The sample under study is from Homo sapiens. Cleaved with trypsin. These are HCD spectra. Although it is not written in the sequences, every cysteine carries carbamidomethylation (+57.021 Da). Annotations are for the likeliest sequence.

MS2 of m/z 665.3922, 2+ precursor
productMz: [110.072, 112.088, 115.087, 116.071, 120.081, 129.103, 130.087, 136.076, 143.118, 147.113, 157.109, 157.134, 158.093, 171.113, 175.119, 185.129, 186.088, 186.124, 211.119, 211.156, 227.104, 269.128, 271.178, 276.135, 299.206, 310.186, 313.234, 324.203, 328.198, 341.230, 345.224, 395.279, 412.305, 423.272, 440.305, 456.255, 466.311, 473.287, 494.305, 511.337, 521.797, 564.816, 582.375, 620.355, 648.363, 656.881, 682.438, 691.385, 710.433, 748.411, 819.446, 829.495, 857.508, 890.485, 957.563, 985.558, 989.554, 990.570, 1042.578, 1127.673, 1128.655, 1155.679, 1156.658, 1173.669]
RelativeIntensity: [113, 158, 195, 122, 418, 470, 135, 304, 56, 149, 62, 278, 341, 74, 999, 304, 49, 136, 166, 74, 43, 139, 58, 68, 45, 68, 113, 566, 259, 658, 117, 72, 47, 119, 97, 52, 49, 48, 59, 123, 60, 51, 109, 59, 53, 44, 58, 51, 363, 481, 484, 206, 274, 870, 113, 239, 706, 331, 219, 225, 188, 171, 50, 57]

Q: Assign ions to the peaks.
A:
112.088 → imm R-NH3
120.081 → imm F
143.118 → int VA-CO
157.109 → y1-H2O
157.134 → a2
158.093 → y1-NH3
171.113 → int VA
175.119 → y1
185.129 → b2
186.088 → int QG
271.178 → y2-NH3
276.135 → int FQ
313.234 → a3
324.203 → b3-NH3
328.198 → y3-NH3
341.230 → b3
345.224 → y3
412.305 → a4
423.272 → b4-NH3
440.305 → b4
456.255 → y4-NH3
473.287 → y4
494.305 → b5-NH3
511.337 → b5
521.797 → b11++
564.816 → y11-NH3++
582.375 → b6
620.355 → y5
656.881 → p-NH3++
682.438 → a8
691.385 → y6
710.433 → b8
748.411 → y7
819.446 → y8
857.508 → b9
890.485 → y9
957.563 → a10
985.558 → b10
989.554 → y10
1042.578 → b11
1127.673 → a12
1155.679 → b12

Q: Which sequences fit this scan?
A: LARVAAGAFQGLR
Confidence: firm, 99%

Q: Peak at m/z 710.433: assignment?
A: The peak at m/z 710.433 comes from b8, that is, the first 8 residues (LARVAAGA), charge 1+.